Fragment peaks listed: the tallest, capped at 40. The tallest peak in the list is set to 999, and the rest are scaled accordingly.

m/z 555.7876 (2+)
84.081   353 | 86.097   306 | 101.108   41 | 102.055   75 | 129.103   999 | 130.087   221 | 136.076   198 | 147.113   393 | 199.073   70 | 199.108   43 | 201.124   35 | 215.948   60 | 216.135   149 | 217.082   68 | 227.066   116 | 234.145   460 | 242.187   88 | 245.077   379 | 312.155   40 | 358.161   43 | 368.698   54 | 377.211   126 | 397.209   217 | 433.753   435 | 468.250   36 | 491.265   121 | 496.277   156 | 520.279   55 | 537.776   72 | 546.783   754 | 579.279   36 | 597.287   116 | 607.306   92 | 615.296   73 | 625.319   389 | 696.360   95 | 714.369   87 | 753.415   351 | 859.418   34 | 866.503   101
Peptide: EDIKEVYSK
Assignment confidence: secure
Chemical formula: C49H79N11O18
Monoisotopic mass: 1109.5605 Da
Explained intensity: 95%
Protein match: 60S ribosomal protein L36 (Esi_0200_0017, D7FQH6)
Position in protein: 88-96
Observed mass: 1109.561 Da
Residues the ladder does not order: none
Assigned peaks: 147.113 y(1) | 234.145 y(2) | 397.209 y(3) | 496.277 y(4) | 625.319 y(5) | 753.415 y(6) | 377.211 y(6)^2 | 866.503 y(7) | 433.753 y(7)^2 | 491.265 y(8)^2 | 245.077 b(2) | 358.161 b(3) | 615.296 b(5) | 714.369 b(6) | 129.103 y(1)-18 | 130.087 y(1)-17 | 216.135 y(2)-18 | 607.306 y(5)-18 | 368.698 y(6)-17^2 | 227.066 b(2)-18 | 468.250 b(4)-18 | 597.287 b(5)-18 | 696.360 b(6)-18 | 859.418 b(7)-18 | 102.055 a(1) | 217.082 a(2) | 546.783 precursor-18^2 | 242.187 internal IK | 520.279 internal KEVY | 84.081 imm(K-17) | 86.097 imm(L/I) | 101.108 imm(K) | 136.076 imm(Y)

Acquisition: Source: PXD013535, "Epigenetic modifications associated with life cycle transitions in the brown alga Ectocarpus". Sample from Ectocarpus siliculosus. Experimental condition: strain: Ec32; material: histones from isolated nuclei; extract: acid-extracted histones, SDS-PAGE gel band, protease digest. enzyme=trypsin. Recorded with HCD fragmentation (instrument: Q Exactive HF-X).